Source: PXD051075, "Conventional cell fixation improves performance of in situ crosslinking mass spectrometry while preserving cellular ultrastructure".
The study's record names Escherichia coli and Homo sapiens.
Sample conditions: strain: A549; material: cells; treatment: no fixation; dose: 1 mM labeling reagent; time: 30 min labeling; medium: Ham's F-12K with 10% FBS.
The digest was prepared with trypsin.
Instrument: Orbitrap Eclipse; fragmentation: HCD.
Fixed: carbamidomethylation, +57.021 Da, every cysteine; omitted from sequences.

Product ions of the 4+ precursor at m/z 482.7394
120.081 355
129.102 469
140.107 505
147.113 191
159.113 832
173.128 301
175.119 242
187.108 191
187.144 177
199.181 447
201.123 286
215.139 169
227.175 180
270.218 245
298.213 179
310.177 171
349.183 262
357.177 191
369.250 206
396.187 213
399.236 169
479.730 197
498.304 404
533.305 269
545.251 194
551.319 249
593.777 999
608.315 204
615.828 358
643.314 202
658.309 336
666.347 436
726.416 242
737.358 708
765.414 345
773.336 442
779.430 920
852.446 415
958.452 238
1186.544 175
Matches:
1. VTEAEIVPMGKN[Deamidated]SHCVR (prob. 99%)
PTMs: deamidation on N12; Theoretical neutral mass: 1926.9292 Da; Share of listed intensity explained: 29%; Protein match: Filamin-B (FLNB, O75369); Residues: 2140-2156; Residues the ladder does not order: V1-T2, E3-I6, G10-K11, S13-V16
What each peak is:
120.081 355 ?
129.102 469 ?
140.107 505 ?
147.113 191 ?
159.113 832 ?
173.128 301 a2
175.119 242 y1
187.108 191 ?
187.144 177 ?
199.181 447 ?
201.123 286 b2
215.139 169 ?
227.175 180 ?
270.218 245 ?
298.213 179 ?
310.177 171 ?
349.183 262 ?
357.177 191 ?
369.250 206 ?
396.187 213 y10+++
399.236 169 ?
479.730 197 y8++
498.304 404 ?
533.305 269 ?
545.251 194 y9++
551.319 249 ?
593.777 999 y10++
608.315 204 ?
615.828 358 ?
643.314 202 y11++
658.309 336 y5
666.347 436 ?
726.416 242 ?
737.358 708 ?
765.414 345 ?
773.336 442 y6
779.430 920 ?
852.446 415 ?
958.452 238 y8
1186.544 175 y10